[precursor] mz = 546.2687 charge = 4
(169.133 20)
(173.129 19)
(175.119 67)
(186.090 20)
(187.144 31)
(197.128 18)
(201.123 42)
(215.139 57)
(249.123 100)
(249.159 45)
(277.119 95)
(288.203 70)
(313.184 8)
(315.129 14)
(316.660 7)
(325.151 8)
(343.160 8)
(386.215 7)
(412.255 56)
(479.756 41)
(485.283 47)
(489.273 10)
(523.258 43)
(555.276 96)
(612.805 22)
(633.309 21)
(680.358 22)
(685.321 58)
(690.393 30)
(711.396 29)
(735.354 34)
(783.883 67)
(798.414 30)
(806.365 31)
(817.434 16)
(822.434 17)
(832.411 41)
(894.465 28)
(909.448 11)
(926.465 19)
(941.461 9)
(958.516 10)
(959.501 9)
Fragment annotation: 175.119 [y1] | 958.516 [y9] | 479.756 [y9²⁺] | 612.805 [y11²⁺] | 735.354 [y14²⁺] | 783.883 [y15²⁺] | 832.411 [y16²⁺] | 555.276 [y16³⁺] | 277.119 [b2] | 249.123 [a2] | 173.129 [internal-SL-CO] | 201.123 [internal-SL] | 343.160 [internal-PSSA]
Best candidate: FEIEPPSSAHEPGGSLSERR [probable, 90%]
PTMs: none
Elemental formula: C93H144N28O33
Theoretical neutral mass: 2181.0451 Da
Intensity explained: 45%
Measured neutral mass: 2181.046 Da
Order taken from the database: F1-E2, I3-E4, S7-A9, H10-E11, P12-R19

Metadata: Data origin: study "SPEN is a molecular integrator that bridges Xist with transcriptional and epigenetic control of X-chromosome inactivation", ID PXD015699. organism=Mus musculus. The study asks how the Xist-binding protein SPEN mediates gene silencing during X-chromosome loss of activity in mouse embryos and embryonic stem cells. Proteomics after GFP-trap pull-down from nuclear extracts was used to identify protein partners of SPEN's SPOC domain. Conditions of this sample: material: nuclear extract; extract: GFP-trap immunoprecipitate. enzyme=trypsin. Which instrument and fragmentation? Q Exactive HF-X and HCD.